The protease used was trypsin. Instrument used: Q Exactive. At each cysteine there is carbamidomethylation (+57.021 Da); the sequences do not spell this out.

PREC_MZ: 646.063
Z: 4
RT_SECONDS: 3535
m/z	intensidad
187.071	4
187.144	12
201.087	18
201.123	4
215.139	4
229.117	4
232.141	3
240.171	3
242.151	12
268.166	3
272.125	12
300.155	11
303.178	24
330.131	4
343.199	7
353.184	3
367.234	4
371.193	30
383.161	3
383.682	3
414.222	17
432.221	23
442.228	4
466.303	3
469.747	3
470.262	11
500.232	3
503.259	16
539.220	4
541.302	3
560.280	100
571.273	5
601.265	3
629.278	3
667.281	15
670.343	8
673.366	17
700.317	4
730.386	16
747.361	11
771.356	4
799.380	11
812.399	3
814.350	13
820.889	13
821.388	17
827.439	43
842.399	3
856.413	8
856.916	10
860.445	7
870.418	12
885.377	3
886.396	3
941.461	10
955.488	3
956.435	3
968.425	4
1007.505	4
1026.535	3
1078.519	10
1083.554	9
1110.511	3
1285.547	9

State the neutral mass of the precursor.
Neutral mass: 2580.223 Da; formula: (m/z − 1.00728) × 4.

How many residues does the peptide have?
A total of 27 residues.

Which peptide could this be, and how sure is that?
VAAEVAEEAAFGESHGAQPGLGAEAGR (confident)

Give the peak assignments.
560.28 y6; 827.44 y9; 371.19 b4; 303.18 y3; 432.22 y4; 201.09 internal AE; 821.39 y17^2 isotope; 673.37 y7; 414.22 y9^2; 730.39 y8; 503.26 y5; 820.89 y17^2; 870.42 b9; 242.15 b3; 272.13 internal AAE; 747.36 y16^2; 470.26 b5; 799.38 b8; 300.16 internal AEV; 941.46 b10; 856.92 y18^2 isotope; 1083.55 y12; 856.41 y18^2; 670.34 b7; 343.20 a4; 571.27 y18^3; 187.07 internal GE; 330.13 internal AEE; 201.12 internal EV-28; 229.12 internal EV; 353.18 b4-18; 268.17 internal PGL; 232.14 y2; 541.30 b6; 955.49 y10; 1026.54 y11

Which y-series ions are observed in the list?
y2, y3, y4, y5, y6, y7, y8, y9, y10, y11, y12, y16, y17 and y18.

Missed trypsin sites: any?
Zero missed sites.

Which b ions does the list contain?
b3, b4, b5, b6, b7, b8, b9 and b10.